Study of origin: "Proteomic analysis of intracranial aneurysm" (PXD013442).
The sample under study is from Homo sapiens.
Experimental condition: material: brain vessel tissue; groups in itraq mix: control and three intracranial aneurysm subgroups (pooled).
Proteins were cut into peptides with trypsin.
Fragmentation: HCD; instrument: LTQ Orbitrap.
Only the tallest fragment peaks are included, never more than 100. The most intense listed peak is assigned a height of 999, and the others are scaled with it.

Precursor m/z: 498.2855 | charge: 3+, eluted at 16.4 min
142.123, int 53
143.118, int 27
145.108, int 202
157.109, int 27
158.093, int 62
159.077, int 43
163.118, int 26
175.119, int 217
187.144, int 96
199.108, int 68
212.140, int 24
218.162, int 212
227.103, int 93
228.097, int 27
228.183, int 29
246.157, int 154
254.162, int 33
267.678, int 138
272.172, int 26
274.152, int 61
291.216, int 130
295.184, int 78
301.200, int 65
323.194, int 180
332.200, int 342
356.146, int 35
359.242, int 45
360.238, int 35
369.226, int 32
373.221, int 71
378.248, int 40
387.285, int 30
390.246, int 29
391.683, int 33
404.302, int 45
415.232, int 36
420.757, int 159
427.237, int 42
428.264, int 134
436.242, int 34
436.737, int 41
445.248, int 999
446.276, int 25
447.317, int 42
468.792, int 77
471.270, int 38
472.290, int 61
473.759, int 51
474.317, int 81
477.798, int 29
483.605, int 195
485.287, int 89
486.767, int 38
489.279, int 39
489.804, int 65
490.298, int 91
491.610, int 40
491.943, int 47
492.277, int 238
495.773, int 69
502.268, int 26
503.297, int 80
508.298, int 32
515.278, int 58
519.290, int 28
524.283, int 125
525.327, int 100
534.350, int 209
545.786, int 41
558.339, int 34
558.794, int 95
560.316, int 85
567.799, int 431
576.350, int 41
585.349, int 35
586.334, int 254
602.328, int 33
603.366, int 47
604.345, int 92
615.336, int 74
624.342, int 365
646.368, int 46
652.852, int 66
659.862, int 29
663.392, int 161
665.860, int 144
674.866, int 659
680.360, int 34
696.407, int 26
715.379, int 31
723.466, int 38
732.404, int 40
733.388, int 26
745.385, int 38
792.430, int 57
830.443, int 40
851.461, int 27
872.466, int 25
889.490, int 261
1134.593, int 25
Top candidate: (itraq4)-TLSGTPEESK(itraq4)R
Conf.: fairly confident
Mods: an iTRAQ 4-plex tag on the N-terminus and an iTRAQ 4-plex tag on K10
Elemental formula: C57[13C]6H109N17[15N]2O22
Theoretical neutral mass: 1491.8137 Da
Error: +14.1 ppm
Share of listed intensity explained: 64%
Cleavages seen: 10 of 10
Protein's organism: Homo sapiens
Neutral mass: 1491.835 Da
Order not fixed by the main ion series: none
Labelled peaks:
175.119	y1
447.317	y2
534.350	y3
267.678	y3++
663.392	y4
332.200	y4++
792.430	y5
889.490	y6
445.248	y6++
495.773	y7++
524.283	y8++
1134.593	y9
567.799	y9++
624.342	y10++
246.157	b1
359.242	b2
446.276	b3
503.297	b4
604.345	b5
830.443	b7
659.862	b10++
157.109	y1-H2O
158.093	y1-NH3
646.368	y4-NH3
323.194	y4-H2O++
872.466	y6-NH3
436.242	y6-H2O++
436.737	y6-NH3++
486.767	y7-H2O++
515.278	y8-H2O++
558.794	y9-H2O++
615.336	y10-H2O++
428.264	b3-H2O
485.287	b4-H2O
586.334	b5-H2O
218.162	a1
576.350	a5
492.277	p-H2O+++
159.077	internal GT
199.108	internal TP
227.103	internal PE
356.146	internal PEE
360.238	internal SK(itraq4)
471.270	internal ESK(itraq4)-H2O
489.279	internal ESK(itraq4)
715.379	internal PEESK(itraq4)
145.108	whole tag